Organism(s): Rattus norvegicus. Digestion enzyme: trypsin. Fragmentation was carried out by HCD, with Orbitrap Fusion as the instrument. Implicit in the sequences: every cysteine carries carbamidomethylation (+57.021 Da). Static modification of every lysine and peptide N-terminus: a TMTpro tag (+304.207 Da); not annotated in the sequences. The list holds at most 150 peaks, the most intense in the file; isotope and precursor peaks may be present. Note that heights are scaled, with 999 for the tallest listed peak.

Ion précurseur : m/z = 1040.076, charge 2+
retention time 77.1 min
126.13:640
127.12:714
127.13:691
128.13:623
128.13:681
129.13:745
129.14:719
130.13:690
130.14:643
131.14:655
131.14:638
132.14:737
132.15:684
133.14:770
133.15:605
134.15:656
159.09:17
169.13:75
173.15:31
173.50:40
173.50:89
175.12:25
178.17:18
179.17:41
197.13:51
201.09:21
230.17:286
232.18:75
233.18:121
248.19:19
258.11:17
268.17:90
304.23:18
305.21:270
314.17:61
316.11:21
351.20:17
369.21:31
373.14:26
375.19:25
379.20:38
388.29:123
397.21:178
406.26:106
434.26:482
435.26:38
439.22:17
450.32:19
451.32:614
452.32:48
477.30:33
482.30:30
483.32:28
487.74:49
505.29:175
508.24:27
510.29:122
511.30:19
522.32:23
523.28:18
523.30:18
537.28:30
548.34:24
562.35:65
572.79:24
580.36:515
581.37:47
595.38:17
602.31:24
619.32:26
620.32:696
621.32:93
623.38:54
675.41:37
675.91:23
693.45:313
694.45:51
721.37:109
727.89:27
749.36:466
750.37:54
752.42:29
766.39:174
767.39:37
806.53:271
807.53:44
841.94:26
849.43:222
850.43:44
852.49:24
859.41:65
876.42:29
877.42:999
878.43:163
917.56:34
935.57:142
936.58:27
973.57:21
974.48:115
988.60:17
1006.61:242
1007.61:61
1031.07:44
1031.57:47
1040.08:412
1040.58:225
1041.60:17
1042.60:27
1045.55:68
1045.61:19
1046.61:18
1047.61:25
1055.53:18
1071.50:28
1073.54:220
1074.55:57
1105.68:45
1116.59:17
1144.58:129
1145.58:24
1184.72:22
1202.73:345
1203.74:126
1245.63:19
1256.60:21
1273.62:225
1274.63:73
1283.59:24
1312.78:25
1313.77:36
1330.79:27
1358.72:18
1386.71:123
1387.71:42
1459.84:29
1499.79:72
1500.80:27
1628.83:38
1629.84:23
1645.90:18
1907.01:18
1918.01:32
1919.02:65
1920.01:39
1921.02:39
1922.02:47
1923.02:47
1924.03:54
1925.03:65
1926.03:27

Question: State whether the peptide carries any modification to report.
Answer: No, nothing to report.

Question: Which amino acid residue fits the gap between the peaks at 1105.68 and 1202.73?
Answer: Spacing 97.05 -> proline (P), residue mass 97.05.

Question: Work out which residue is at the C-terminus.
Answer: K, that is, lysine.

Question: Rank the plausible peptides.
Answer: EADEQPVAELIEK, probability 0.99

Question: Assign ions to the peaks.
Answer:
126.13	reporter ion
127.12	reporter ion
127.13	reporter ion
128.13	reporter ion
128.13	reporter ion
129.13	reporter ion
129.14	reporter ion
130.13	reporter ion
130.14	reporter ion
131.14	reporter ion
131.14	reporter ion
132.14	reporter ion
132.15	reporter ion
133.14	reporter ion
133.15	reporter ion
134.15	reporter ion
169.13	int(PV-CO)
197.13	int(PV)
201.09	int(AE)
258.11	int(EQ)
268.17	int(PVA)
305.21	intact tag
314.17	int(AEL)
316.11	int(ADE)
373.14	int(DEQ)
397.21	int(PVAE)
406.26	a1
434.26	b1
435.26	b1 isotope
451.32	y1
452.32	y1 isotope
477.30	a2
505.29	b2
510.29	int(PVAEL)
511.30	int(PVAEL) isotope
562.35	y2-H2O
580.36	y2
581.37	y2 isotope
602.31	b3-H2O
620.32	b3
621.32	b3 isotope
623.38	int(PVAELI)
693.45	y3
694.45	y3 isotope
721.37	a4
749.36	b4
750.37	b4 isotope
806.53	y4
807.53	y4 isotope
849.43	a5
850.43	a5 isotope
859.41	b5-H2O
877.42	b5
878.43	b5 isotope
917.56	y5-H2O
935.57	y5
936.58	y5 isotope
974.48	b6
988.60	y6-H2O
1006.61	y6
1007.61	y6 isotope
1031.07	p-H2O++
1031.57	p-H2O++ isotope
1040.08	p++
1040.58	p++ isotope
1045.55	a7
1055.53	b7-H2O
1073.54	b7
1074.55	b7 isotope
1105.68	y7
1116.59	a8
1144.58	b8
1145.58	b8 isotope
1184.72	y8-H2O
1202.73	y8
1203.74	y8 isotope
1245.63	a9
1256.60	b9-NH3
1273.62	b9
1274.63	b9 isotope
1312.78	y9-H2O
1313.77	y9-NH3
1330.79	y9
1358.72	a10
1386.71	b10
1387.71	b10 isotope
1459.84	y10
1499.79	b11
1500.80	b11 isotope
1628.83	b12
1629.84	b12 isotope
1645.90	y12

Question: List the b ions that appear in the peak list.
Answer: b1, b2, b3, b4, b5, b6, b7, b8, b9, b10, b11 and b12.